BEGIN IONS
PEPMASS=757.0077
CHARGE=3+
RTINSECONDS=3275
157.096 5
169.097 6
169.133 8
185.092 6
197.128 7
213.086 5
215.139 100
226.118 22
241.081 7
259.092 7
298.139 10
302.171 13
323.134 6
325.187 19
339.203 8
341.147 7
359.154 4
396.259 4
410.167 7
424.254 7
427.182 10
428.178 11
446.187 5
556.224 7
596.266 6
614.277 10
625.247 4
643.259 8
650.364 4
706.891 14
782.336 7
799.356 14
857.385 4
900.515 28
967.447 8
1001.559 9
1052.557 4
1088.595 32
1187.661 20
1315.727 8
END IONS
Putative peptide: ETQSPAPLQNSSGDPAEEESPV - 0.90
Formula: C93H145N25O41; Calculated monoisotopic mass: 2268.0030 Da; Error: -0.8 ppm; Bonds covered: 6 of 21; Protein: Monocarboxylate transporter 1 (Slc16a1, P53987); Residues: 473-494; Neutral mass: 2268.001 Da; Order not shown by the fragments: E1-Q3, P5-A6, P7-D14, P15-E19, P21-V22
Annotated peaks:
  215.139 y(2)
  302.171 y(3)
  428.178 b(4)-H2O
  614.277 b(6)
  427.182 int. PAEE
  298.139 int. PAE
  339.203 int. PLQ
  643.259 int. PAEEES
  556.224 int. PAEEE
  341.147 b(3)-H2O
  596.266 b(6)-H2O
  446.187 b(4)
  213.086 b(2)-H2O
  359.154 b(3)
  857.385 y(8)
Looks chimeric with: VPQVSTPTLVEVSR, 2+, precursor 756.43. Ions: b(2) 197.128, b(3) 325.187, b(4) 424.254, y(8) 900.515, y(9) 1001.559, y(10) 1088.595, y(11) 1187.661, y(12) 1315.727

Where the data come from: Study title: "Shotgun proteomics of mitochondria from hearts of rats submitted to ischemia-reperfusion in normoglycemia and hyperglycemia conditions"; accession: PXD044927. Sample from Rattus norvegicus. Digestion protease: trypsin. Measurements were performed with Q Exactive HF as the instrument.